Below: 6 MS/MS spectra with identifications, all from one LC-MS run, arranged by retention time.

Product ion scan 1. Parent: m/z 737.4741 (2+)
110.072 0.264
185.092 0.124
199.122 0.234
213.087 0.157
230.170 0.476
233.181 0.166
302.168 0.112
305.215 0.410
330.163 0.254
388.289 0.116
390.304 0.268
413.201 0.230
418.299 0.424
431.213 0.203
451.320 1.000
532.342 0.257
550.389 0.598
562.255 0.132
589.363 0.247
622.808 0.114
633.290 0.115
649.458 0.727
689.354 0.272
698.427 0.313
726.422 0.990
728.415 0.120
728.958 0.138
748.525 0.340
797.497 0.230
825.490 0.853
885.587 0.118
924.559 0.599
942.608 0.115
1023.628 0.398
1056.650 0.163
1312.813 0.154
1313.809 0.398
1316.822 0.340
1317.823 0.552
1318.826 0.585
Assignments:
- y1 +K(tmtpro), 451.320
- y2 +V, 550.389
- y3 +V, 649.458
- y4 +V, 748.525
- y5 +H, 885.587
- y6 +G, 942.608
- y7 +N, 1056.650
- b1 +(tmtpro)-L, 418.299
- b2 +N, 532.342
- b3 +G, 589.363
- b4 +H, 726.422
- b5 +V, 825.490
- b6 +V, 924.559
- b7 +V, 1023.628
- a1, 390.304
- a4, 698.427
- a5, 797.497
- prec-NH3^2, 728.958
- immonium H, 110.072
- intact tag, 305.215
Candidates, best first:
1. (tmtpro)-LNGHVVVK(tmtpro) (0.99)
Modifications: a TMTpro tag on the N-terminus and a TMTpro tag on K8
Formula: C55[13C]14H118N14[15N]4O16
Error: +0.8 ppm
Matched intensity: 64%

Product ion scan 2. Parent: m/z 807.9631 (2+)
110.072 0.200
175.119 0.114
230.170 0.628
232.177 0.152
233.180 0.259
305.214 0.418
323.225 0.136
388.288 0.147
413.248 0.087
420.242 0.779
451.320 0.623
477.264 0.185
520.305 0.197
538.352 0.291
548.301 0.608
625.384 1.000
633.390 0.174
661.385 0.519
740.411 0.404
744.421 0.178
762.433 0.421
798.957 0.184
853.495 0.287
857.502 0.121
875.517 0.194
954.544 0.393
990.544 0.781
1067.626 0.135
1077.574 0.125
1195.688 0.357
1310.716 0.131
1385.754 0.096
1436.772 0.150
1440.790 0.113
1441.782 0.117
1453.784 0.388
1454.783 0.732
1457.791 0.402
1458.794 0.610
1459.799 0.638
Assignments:
- y1 +K(tmtpro), 451.320
- y2 +S, 538.352
- y3 +S, 625.384
- y4 +D, 740.411
- y5 +L, 853.495
- y6 +T, 954.544
- y7 +L, 1067.626
- y9 +GA, 1195.688
- b1 +(tmtpro)-D, 420.242
- b2 +G, 477.264
- b3 +A, 548.301
- b4 +L, 661.385
- b5 +T, 762.433
- b6 +L, 875.517
- b7 +D, 990.544
- b8 +S, 1077.574
- b5-H2O, 744.421
- b6-H2O, 857.502
- a3, 520.305
- a4, 633.390
- prec-H2O^2, 798.957
- intact tag, 305.214
Candidates, best first:
1. (tmtpro)-DGALTLDSSK(tmtpro) (0.99)
Modifications: a TMTpro tag on the N-terminus and a TMTpro tag on K10
Formula: C57[13C]14H121N13[15N]4O24
Error: -0.3 ppm
Matched intensity: 62%

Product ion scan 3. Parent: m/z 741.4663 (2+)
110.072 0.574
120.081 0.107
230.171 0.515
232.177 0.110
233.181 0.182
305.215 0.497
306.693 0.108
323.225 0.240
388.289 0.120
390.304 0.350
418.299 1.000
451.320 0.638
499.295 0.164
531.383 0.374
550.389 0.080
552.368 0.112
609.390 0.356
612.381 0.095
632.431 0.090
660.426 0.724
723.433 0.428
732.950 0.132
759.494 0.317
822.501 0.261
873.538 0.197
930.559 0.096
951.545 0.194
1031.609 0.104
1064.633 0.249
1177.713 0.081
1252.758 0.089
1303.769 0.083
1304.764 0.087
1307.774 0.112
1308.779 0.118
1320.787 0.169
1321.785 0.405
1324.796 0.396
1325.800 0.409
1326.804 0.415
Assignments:
- y1 +K(tmtpro), 451.320
- y2 +T, 552.368
- y3 +G, 609.390
- y4 +N, 723.433
- y5 +V, 822.501
- y6 +E, 951.545
- y7 +L, 1064.633
- b1 +(tmtpro)-L, 418.299
- b2 +L, 531.383
- b3 +E, 660.426
- b4 +V, 759.494
- b5 +N, 873.538
- b6 +G, 930.559
- b7 +T, 1031.609
- a1, 390.304
- a3, 632.431
- prec-NH3^2, 732.950
- intact tag, 305.215
Candidates, best first:
1. (tmtpro)-LLEVNGTK(tmtpro) (0.99)
Modifications: a TMTpro tag on the N-terminus and a TMTpro tag on K8
Formula: C54[13C]14H118N12[15N]4O19
Error: +4.7 ppm
Matched intensity: 57%

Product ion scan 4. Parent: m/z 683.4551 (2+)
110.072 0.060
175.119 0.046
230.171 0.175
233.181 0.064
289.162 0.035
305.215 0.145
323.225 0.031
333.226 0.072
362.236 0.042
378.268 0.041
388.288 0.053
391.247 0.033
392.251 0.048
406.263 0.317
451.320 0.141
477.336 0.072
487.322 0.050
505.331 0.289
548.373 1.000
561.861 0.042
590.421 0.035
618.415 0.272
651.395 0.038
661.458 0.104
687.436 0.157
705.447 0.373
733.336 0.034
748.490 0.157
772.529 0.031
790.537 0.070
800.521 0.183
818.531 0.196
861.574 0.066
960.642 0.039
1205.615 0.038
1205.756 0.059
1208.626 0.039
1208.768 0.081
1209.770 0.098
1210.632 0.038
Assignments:
- y1 +K(tmtpro), 451.320
- y2 +P, 548.373
- y3 +L, 661.458
- y4 +S, 748.490
- y5 +I, 861.574
- y6 +V, 960.642
- b1 +(tmtpro)-T, 406.263
- b2 +V, 505.331
- b3 +I, 618.415
- b4 +S, 705.447
- b5 +L, 818.531
- b2-H2O, 487.322
- b4-H2O, 687.436
- b5-H2O, 800.521
- a1, 378.268
- a2, 477.336
- a3, 590.421
- a5, 790.537
- intact tag, 305.215
Candidates, best first:
1. (tmtpro)-TVISLPK(tmtpro) (0.99)
Modifications: a TMTpro tag on the N-terminus and a TMTpro tag on K7
Formula: C51[13C]14H114N10[15N]4O16
Error: +5.0 ppm
Matched intensity: 76%

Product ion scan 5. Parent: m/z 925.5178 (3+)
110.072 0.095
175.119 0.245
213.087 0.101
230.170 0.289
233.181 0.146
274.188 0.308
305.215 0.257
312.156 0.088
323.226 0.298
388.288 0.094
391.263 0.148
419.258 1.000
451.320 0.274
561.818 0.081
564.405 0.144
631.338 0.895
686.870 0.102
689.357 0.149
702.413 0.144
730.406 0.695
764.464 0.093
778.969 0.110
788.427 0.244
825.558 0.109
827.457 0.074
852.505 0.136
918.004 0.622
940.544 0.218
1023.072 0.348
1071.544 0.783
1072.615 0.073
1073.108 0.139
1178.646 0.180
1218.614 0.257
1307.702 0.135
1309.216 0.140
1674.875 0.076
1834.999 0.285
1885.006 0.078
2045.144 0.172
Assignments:
- y1 +R, 175.119
- y2 +V, 274.188
- y7, 689.357
- y8 +V, 788.427
- y11 +PGE, 1071.544
- y12 +F, 1218.614
- y15 +PSK(tmtpro), 1834.999
- y15^2, 918.004
- y17 +PL, 2045.144
- y17^2, 1023.072
- y18^2 +V, 1072.615
- y20^2 +PD, 1178.646
- b1 +(tmtpro)-N, 419.258
- b3 +PD, 631.338
- b4 +V, 730.406
- b5 +P, 827.457
- b6 +L, 940.544
- b9^2 +PSK(tmtpro), 778.969
- b10^2 +F, 852.505
- a1, 391.263
- a4, 702.413
- int(PD), 213.087
- int(PDV), 312.156
- int(PSK(tmtpro)F), 764.464
- intact tag, 305.215
- y18^2 M+1, 1073.108
Candidates, best first:
1. (tmtpro)-NPDVPLPSK(tmtpro)FPGEVGTAGEVR (0.99)
Modifications: a TMTpro tag on the N-terminus and a TMTpro tag on K9
Formula: C112[13C]14H202N28[15N]4O37
Error: +2.0 ppm
Matched intensity: 79%

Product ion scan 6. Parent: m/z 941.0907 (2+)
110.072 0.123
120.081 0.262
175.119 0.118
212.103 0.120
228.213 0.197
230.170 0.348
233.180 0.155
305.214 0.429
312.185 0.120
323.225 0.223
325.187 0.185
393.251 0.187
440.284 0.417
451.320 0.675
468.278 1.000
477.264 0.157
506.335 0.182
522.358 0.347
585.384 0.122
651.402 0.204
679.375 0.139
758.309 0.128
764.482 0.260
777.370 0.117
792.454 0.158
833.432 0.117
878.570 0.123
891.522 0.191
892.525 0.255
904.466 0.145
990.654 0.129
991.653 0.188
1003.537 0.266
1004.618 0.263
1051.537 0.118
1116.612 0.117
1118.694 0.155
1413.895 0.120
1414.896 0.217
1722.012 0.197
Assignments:
- y1 +K(tmtpro), 451.320
- y2 +A, 522.358
- y3 +E, 651.402
- y4 +L, 764.482
- y6 +LI, 990.654
- y10, 1413.895
- b1 +(tmtpro)-Y, 468.278
- b3 +PN, 679.375
- b4 +L, 792.454
- b5 +V, 891.522
- b6 +L, 1004.618
- a1, 440.284
- int(PN), 212.103
- int(PNL), 325.187
- intact tag, 305.214
Candidates, best first:
1. (tmtpro)-YPNLVLILEAK(tmtpro) (0.99)
Modifications: a TMTpro tag on the N-terminus and a TMTpro tag on K11
Formula: C77[13C]14H151N15[15N]4O22
Error: +1.9 ppm
Matched intensity: 52%

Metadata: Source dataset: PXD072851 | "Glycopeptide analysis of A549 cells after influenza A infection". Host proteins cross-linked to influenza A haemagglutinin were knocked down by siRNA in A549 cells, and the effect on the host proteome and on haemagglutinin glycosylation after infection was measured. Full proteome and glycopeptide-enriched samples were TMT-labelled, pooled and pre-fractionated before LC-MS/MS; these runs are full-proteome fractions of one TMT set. Cells lysed in strong lysis buffer, trypsin digestion, TMT labelling, glycopeptide enrichment with phenylboronic acid beads (glyco proteome), off-line pre-fractionation, nano-LC-MS/MS on Orbitrap (Q Exactive Plus / Exploris 480). Experimental condition: organism: Homo sapiens; influenza A virus; strain: A549; material: cells; fraction: F13. Peptides were produced with trypsin as the protease. Fragmentation | HCD.